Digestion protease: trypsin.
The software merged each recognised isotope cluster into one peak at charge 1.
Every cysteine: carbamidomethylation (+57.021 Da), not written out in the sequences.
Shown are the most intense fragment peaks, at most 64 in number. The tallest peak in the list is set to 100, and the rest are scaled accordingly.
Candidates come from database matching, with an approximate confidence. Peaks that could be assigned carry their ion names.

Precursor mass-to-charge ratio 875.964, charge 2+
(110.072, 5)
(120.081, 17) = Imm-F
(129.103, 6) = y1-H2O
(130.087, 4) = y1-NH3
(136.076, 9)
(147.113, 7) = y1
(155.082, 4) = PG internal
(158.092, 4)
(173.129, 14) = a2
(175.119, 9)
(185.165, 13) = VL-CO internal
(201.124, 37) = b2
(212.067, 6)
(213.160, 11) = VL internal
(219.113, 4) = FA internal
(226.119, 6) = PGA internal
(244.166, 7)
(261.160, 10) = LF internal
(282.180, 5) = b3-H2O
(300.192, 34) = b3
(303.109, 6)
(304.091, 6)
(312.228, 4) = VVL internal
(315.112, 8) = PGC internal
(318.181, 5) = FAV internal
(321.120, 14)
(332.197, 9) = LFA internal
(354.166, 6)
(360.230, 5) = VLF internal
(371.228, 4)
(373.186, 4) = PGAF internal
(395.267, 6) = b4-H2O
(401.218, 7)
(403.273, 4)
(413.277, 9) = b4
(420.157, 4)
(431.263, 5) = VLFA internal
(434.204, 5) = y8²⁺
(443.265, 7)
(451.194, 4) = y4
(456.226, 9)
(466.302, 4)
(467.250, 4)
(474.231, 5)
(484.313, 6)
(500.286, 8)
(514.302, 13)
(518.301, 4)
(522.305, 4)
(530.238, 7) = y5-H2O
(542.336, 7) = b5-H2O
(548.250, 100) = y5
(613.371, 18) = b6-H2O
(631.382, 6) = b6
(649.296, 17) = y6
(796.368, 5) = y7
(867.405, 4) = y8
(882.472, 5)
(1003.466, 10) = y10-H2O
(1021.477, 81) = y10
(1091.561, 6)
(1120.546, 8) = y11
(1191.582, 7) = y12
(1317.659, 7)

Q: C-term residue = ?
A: That is lysine (K).

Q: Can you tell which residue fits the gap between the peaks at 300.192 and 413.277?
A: That is a gap of 113.085, so it matches leucine or isoleucine (L/I) (residue mass 113.084).

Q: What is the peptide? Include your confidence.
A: TVVLFAVPGAFTPGCSK
Confidence: secure
Not ruled out: n/a

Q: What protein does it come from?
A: Peroxiredoxin-5 (LOC118264970, A0A2H1VLR7, Spodoptera frugiperda), residues 64 to 80.

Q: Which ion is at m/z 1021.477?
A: At m/z 1021.477: y10, corresponding to the last 10 residues (PGAFTPGCSK), charge 1+.